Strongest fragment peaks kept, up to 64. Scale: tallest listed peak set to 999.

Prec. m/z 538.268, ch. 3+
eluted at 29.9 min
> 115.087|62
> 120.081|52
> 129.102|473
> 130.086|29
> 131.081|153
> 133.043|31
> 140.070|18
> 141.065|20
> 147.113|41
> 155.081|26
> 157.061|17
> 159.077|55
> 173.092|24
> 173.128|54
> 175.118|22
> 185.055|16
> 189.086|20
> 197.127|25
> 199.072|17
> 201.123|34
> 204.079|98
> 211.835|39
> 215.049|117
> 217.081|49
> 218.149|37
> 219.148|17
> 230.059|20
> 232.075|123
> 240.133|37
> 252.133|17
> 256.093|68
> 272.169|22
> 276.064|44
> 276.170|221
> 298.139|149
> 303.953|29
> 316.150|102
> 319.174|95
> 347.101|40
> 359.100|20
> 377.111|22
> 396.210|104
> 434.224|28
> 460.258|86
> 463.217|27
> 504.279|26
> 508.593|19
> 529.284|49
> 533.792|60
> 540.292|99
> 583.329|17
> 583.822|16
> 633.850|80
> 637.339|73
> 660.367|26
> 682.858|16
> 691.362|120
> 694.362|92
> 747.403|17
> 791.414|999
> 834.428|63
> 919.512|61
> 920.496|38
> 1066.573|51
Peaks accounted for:
- 175.118: y1
- 272.169: y2
- 540.292: y5
- 637.339: y6
- 319.174: y6^2+
- 694.362: y7
- 791.414: y8
- 396.210: y8^2+
- 919.512: y9
- 460.258: y9^2+
- 1066.573: y10
- 533.792: y10^2+
- 583.329: y11^2+
- 633.850: y12^2+
- 691.362: y13^2+
- 232.075: b2
- 347.101: b3
- 682.858: y13-NH3^2+
- 204.079: a2
- 155.081: internal PG
- 173.128: internal TV-CO
- 189.086: internal DT-CO
- 199.072: internal DT-H2O
- 201.123: internal TV
- 217.081: internal DT
- 252.133: internal PGP
- 276.064: internal C[Carbamidomethyl]D
- 276.170: internal FK
- 298.139: internal DTV-H2O
- 316.150: internal DTV
- 359.100: internal C[Carbamidomethyl]DT-H2O
- 377.111: internal C[Carbamidomethyl]DT
- 463.217: internal DTVF
- 120.081: F immonium
- 133.043: C(cam) immonium
Peptide: AC[Carbamidomethyl]DTVFKPGPPGNPR (prob. 99%)
Modified residues: carbamidomethylation on C2
Formula: C70H109N21O21S
Intensity explained: 67%
Backbone bonds with an ion: 11 of 14
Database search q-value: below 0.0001
Neutral mass: 1611.782 Da
Residues the ladder does not order: A1-C2, P11-N13

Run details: Source species: Mus musculus. The study examines brain proteome changes in a creatine transporter (Slc6a8) knockout mouse model of creatine transporter deficiency and the effect of intranasal dodecyl creatine ester treatment. Label-free proteomics was done on cortex, hippocampus, cerebellum, brain stem and muscle from wild-type, vehicle-treated knockout and treated knockout mice (8 per group). This run set holds vehicle-treated knockout and wild-type mice. The peptides come from proteins digested with trypsin. How were the spectra acquired? On Q Exactive HF, using HCD.